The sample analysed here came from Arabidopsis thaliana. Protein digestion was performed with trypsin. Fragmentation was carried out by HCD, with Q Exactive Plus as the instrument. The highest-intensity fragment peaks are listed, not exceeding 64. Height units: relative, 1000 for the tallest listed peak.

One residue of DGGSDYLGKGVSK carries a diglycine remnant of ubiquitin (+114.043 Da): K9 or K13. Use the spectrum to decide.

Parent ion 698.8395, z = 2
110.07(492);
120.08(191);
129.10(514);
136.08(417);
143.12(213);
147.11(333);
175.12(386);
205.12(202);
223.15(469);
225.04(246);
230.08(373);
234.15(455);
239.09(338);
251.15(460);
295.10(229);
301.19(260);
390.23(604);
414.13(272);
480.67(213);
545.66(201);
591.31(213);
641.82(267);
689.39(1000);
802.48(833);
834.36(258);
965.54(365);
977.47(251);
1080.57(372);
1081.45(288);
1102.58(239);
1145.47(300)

DGGSDYLGK[+114.0429]GVSK, modified at K9. The assignment to K9 agrees with y1 at 147.11, y2 at 234.15 and y4 at 390.23, while the assignment to K13 does not.

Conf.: 99%
Assignments:
147.11	y1
234.15	y2
390.23	y4
689.39	y6
802.48	y7
965.54	y8
1080.57	y9
230.08	b3
129.10	y1-H2O
414.13	b5-H2O
136.08	Imm-Y